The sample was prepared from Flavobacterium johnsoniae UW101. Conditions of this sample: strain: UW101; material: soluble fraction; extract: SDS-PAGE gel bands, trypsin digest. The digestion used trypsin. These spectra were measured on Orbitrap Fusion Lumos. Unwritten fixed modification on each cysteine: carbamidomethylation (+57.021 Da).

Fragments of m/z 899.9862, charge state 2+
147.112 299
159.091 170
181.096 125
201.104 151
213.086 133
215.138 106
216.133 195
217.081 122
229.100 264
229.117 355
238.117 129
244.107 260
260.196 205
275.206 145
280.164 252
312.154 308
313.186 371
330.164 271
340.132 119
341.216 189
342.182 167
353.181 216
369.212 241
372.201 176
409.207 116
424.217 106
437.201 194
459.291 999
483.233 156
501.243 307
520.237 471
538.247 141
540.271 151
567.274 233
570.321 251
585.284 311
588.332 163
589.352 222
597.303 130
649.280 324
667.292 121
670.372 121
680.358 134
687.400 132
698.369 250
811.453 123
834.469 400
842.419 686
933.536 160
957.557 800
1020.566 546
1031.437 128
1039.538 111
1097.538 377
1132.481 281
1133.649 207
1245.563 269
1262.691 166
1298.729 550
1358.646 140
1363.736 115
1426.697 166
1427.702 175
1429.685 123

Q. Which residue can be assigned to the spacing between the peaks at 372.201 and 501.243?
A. The spacing comes out at 129.042. That corresponds to glutamate (E), residue mass 129.043.

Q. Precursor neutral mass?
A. Neutral mass: 1797.958 Da; formula: (m/z − 1.00728) × 2.

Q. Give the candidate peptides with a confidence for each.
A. KGWEPMLPTGISEIIK
Conf.: 0.99
Runners-up: none in contention

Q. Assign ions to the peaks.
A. y1 at 147.11, y2 at 260.20, y5 at 589.35, y9 at 957.56, y12 at 1298.73, b3 at 372.20, b4 at 501.24, b7 at 842.42, b10 at 1097.54, b13 at 1426.70, b4-H2O at 483.23, b10-H2O++ at 540.27, b11-NH3++ at 597.30, ISE-H2O internal at 312.15, ISE internal at 330.16, PML internal at 342.18, LPTG internal at 369.21, PTGISE internal at 585.28, imm. W at 159.09, b13 isotope at 1427.70
Likely co-fragmented peptide: EIQALITNFYSSEER (2+), giving y8 at 1031.44, y9 at 1132.48, y10 at 1245.56, y11 at 1358.65, y12 at 1429.69